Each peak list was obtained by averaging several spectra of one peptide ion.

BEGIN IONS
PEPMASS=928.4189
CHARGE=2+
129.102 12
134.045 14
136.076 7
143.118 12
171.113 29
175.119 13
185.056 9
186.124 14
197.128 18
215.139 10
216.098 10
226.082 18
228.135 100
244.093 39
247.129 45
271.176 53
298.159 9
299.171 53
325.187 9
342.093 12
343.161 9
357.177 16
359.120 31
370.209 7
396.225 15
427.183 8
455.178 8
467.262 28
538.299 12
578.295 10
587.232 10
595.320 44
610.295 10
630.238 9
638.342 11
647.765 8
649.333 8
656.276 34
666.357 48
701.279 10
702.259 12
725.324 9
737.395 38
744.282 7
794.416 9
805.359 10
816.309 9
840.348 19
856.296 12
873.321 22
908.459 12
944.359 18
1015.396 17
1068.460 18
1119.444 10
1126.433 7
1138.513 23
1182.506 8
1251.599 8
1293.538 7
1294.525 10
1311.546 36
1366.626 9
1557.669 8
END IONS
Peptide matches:
* VAGAPAQAAGNN[Deamidated]DLDNELD	85%
* VAGAPAQAAGN[Deamidated]NDLDNELD	10%
The peaks do not settle the modification site.
Elemental formula: C75H118N22O33
Share of listed intensity explained: 61%
Protein's organism: Escherichia coli
Order taken from the database: V1-A2, N12-D13, N16-E17
Fragment ions (first sequence): 134.045 (y1) | 143.118 (a2) | 171.113 (b2) | 216.098 (internal NE-CO) | 226.082 (internal NE-H2O) | 228.135 (b3) | 244.093 (internal NE) | 247.129 (y2) | 271.176 (a4) | 299.171 (b4) | 343.161 (internal LDN) | 357.177 (internal NEL) | 359.120 (internal DNE) | 396.225 (b5) | 467.262 (b6) | 578.295 (b7-NH3) | 587.232 (y5-H2O) | 595.320 (b7) | 649.333 (b8-NH3) | 666.357 (b8) | 737.395 (b9) | 794.416 (b10) | 908.459 (b11) | 1119.444 (y10) | 1138.513 (b13) | 1251.599 (b14) | 1366.626 (b15) | 1557.669 (y15)

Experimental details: Sample source (organism): Escherichia coli. Fragmentation method: HCD.